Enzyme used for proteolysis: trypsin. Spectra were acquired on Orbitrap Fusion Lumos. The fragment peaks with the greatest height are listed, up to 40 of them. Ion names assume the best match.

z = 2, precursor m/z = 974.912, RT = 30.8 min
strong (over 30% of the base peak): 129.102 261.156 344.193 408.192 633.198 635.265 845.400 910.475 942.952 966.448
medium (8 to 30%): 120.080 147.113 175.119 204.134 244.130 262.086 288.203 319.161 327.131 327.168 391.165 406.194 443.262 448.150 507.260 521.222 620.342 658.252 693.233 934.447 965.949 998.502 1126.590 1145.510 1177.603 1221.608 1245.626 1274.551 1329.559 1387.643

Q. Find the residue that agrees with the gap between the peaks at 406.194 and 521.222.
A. The difference is 115.028, which corresponds to aspartate (D), residue mass 115.027.

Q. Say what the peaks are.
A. 147.11 y1 | 204.13 y2 | 319.16 y3 | 406.19 y4 | 521.22 y5 | 635.27 y6 | 845.40 y8 | 1145.51 y11 | 1274.55 y12 | 1387.64 y13 | 262.09 b2 | 448.15 b4 | 129.10 y1-H2O | 658.25 b6-NH3 | 327.13 internal NDP

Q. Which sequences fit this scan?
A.
1. C(cam)TADNLEANDPINDSN(deam)GK 0.98